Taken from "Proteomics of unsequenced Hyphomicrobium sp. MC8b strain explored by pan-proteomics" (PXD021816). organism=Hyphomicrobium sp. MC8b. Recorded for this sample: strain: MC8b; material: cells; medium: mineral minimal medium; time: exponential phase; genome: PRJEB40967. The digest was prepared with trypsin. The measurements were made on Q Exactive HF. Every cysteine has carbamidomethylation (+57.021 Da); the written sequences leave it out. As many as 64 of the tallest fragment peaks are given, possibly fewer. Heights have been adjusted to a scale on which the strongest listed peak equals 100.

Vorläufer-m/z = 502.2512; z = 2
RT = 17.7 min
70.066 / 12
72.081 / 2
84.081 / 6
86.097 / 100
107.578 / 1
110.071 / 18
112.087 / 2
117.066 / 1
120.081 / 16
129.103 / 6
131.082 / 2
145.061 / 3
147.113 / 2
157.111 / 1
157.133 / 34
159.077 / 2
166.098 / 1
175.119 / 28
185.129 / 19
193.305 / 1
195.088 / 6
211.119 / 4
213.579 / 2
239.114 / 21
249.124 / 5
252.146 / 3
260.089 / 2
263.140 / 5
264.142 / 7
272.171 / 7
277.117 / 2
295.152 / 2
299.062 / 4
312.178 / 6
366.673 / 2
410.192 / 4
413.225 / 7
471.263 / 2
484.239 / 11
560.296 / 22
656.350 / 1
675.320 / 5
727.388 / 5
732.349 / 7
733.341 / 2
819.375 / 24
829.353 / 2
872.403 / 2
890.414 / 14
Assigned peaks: y1 +R at 175.12 | y2 +H at 312.18 | y3 +T at 413.23 | y4 +F at 560.30 | y5 +D at 675.32 | y6 +G at 732.35 | y6²⁺ at 366.67 | y7 +S at 819.38 | y7²⁺ at 410.19 | y8 +A at 890.41 | b2 +IA at 185.13 | y2-NH3 at 295.15 | y8-H2O at 872.40 | a2 at 157.13 | internal SG-CO at 117.07 | internal AS-CO at 131.08 | internal SG at 145.06 | internal AS at 159.08 | internal TH-CO at 211.12 | internal TH at 239.11 | internal FT at 249.12 | internal SGD at 260.09 | immonium L/I at 86.10 | immonium H at 110.07 | immonium R-NH3 at 112.09 | immonium F at 120.08
Rank 1: IASGDFTHR
Conf.: 99%
Explained intensity: 80%
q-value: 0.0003
Precursor neutral mass: 1002.488 Da